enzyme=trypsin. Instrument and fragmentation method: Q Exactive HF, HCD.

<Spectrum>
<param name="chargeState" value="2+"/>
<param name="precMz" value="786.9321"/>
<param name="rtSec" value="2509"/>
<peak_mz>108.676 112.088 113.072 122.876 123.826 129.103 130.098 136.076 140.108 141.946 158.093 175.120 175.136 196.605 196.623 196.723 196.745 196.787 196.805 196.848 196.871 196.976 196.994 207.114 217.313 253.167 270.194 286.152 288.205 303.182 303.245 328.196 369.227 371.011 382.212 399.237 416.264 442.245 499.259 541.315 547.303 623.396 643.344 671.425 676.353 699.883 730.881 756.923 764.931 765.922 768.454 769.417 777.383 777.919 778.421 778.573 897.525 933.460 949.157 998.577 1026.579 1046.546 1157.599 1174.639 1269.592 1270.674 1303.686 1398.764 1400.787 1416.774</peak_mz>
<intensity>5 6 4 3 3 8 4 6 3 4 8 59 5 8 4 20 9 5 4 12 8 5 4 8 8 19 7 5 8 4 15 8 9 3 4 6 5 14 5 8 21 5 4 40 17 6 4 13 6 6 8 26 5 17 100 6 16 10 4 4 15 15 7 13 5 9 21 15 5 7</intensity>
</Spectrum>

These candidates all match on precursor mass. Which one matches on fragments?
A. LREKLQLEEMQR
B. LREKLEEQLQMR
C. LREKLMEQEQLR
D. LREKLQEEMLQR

D fits best. Matching the b and y ions to the spectrum gives 11 for A, 10 for B, 13 for C and 16 for D.

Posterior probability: 0.99
Matched peaks: 112.088: R-NH3 immonium | 158.093: y1-NH3 | 175.120: y1 | 253.167: b2-NH3 | 270.194: b2 | 286.152: y2-NH3 | 303.182: y2 | 382.212: b3-NH3 | 399.237: b3 | 416.264: y3 | 547.303: y4 | 623.396: b5-NH3 | 643.344: y10-H2O++ | 676.353: y5 | 699.883: b11++ | 777.919: p-H2O++ | 778.421: p-NH3++ | 897.525: b7 | 933.460: y7 | 998.577: a8 | 1026.579: b8 | 1046.546: y8 | 1157.599: b9 | 1174.639: y9 | 1270.674: b10 | 1303.686: y10 | 1398.764: b11